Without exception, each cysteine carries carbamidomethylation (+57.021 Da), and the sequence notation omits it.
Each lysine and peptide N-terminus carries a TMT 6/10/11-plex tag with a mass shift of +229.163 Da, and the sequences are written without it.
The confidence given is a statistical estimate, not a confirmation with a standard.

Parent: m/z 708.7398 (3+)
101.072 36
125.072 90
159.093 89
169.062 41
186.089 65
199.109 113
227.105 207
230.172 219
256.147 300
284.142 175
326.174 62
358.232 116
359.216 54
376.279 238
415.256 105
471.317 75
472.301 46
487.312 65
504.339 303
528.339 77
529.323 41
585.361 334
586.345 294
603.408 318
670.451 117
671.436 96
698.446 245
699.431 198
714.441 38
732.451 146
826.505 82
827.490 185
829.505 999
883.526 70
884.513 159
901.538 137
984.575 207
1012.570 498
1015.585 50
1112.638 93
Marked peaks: 376.279 -> y1, 504.339 -> y2, 603.408 -> y3, 732.451 -> y4, 829.505 -> y5, 415.256 -> y5++, 1015.585 -> y6, 1112.638 -> y7, 358.232 -> b1, 471.317 -> b2, 528.339 -> b3, 585.361 -> b4, 698.446 -> b5, 827.490 -> b6, 884.513 -> b7, 1012.570 -> b8, 487.312 -> y2-NH3, 714.441 -> y4-H2O, 670.451 -> a5, 984.575 -> a8, 186.089 -> internal-GQ, 199.109 -> internal-PE-CO, 227.105 -> internal-PE, 256.147 -> internal-PW-CO, 284.142 -> internal-PW, 326.174 -> internal-PEV, 101.072 -> immonium Q, 159.093 -> immonium W, 230.172 -> intact tag
Likeliest peptide: QLGGIQ[+0.9840]GQPWPEVQK (tentative, 45%); or Q[+0.9840]LGGIQGQPWPEVQK (speculative, 30%); or QLGGIQGQ[+0.9840]PWPEVQK (speculative, 20%)
Taxon: Desulfitobacterium hafniense

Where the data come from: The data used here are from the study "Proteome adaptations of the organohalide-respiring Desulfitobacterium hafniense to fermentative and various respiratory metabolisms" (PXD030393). The specimen is from Desulfitobacterium hafniense DCB-2. The sample: strain: DCB-2; material: cells; extract: OFF-Gel peptide fraction; fraction: 02. Digestion protease: trypsin. MS/MS on Orbitrap Fusion Lumos, fragmentation by HCD.